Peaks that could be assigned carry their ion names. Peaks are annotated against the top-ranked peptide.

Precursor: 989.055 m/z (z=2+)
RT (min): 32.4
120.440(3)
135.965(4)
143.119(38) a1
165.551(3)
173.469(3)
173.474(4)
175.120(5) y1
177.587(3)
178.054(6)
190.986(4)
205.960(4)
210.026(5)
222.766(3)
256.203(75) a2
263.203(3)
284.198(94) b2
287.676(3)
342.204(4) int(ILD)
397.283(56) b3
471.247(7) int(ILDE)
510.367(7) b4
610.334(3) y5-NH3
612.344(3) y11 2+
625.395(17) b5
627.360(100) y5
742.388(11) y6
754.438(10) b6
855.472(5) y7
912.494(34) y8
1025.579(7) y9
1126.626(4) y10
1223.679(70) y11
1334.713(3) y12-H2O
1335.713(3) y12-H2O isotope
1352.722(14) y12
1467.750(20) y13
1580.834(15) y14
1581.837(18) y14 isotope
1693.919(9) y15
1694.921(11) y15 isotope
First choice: [Carbamidomethyl]-ILILDEPTIGLDPNQIR
Reliability: 70%
Observed mass: 1976.095 Da

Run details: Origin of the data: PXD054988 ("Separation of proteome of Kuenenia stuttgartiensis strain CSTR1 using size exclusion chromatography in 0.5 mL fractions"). Sample organism: Candidatus Kuenenia stuttgartensis. Experimental condition: run type: fraction series; strain: CSTR1; material: cell extract; extract: size exclusion fraction F3 (0.5 mL); fraction: F3. Peptides were produced with trypsin as the protease. The fragmentation method was HCD, and the measurements were made on Orbitrap Fusion.